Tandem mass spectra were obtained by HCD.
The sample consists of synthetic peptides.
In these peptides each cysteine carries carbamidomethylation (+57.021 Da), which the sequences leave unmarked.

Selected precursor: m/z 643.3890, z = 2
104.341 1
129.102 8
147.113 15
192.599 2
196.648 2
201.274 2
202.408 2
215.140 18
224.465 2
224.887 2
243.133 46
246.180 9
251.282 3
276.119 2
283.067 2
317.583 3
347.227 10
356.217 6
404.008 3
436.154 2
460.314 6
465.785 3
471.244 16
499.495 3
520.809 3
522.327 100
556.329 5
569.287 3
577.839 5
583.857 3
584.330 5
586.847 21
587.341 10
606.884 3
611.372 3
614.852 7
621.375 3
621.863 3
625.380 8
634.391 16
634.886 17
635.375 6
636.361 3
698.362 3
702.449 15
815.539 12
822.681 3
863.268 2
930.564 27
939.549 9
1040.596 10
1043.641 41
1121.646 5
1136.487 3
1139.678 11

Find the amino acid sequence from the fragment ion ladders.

The precursor at m/z 643.3890, charge 2+, has a neutral mass of 1284.763 Da.

The y series goes from the C-terminus, and its starting value is water plus a proton (19.018):
y1 147.113: +128.095 = K
y2 246.180: +99.067 = V
y3 347.227: +101.047 = T
y4 460.314: +113.087 = L/I
y6 702.449: +242.135 = possibly E + L/I, or K + N (order not shown)
y7 815.539: +113.090 = L/I
y8 930.564: +115.025 = D
y9 1043.641: +113.077 = L/I
Mass difference, last y ion to MH+: 242.13 = possibly E + L/I, or K + N (order not shown)

b ladder (N-terminus first), start = proton (1.007):
b2 243.133: +242.126 = possibly E + L/I, or K + N (order not shown)
b3 356.217: +113.084 = L/I
b4 471.244: +115.027 = D
b5 584.330: +113.086 = L/I
b6 698.362: +114.032 = N
b8 939.549: +241.187 = possibly K + L/I (order not shown)
b9 1040.596: +101.047 = T
b10 1139.678: +99.082 = V
Spacing between the final b ion and MH+ minus water: 128.08 = K

From b 698.362, y 460.314 and the neutral mass: 128.10 = K

What the steps support is (242.126 Da)LDLNKLTVK; they leave the rest open. Any L could be I.

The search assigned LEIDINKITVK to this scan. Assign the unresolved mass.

242.126 = LE (calculated 242.127)
The peptide's calculated mass is 1284.765 Da.

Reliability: 99%
Identified fragments: 147.113 -> y1 | 246.180 -> y2 | 347.227 -> y3 | 460.314 -> y4 | 702.449 -> y6 | 815.539 -> y7 | 930.564 -> y8 | 465.785 -> y8 2+ | 1043.641 -> y9 | 522.327 -> y9 2+ | 586.847 -> y10 2+ | 243.133 -> b2 | 356.217 -> b3 | 471.244 -> b4 | 584.330 -> b5 | 698.362 -> b6 | 939.549 -> b8 | 1040.596 -> b9 | 520.809 -> b9 2+ | 1139.678 -> b10 | 129.102 -> y1-H2O | 577.839 -> y10-H2O 2+ | 1121.646 -> b10-H2O | 215.140 -> a2 | 634.391 -> precursor-H2O 2+ | 634.886 -> precursor-NH3 2+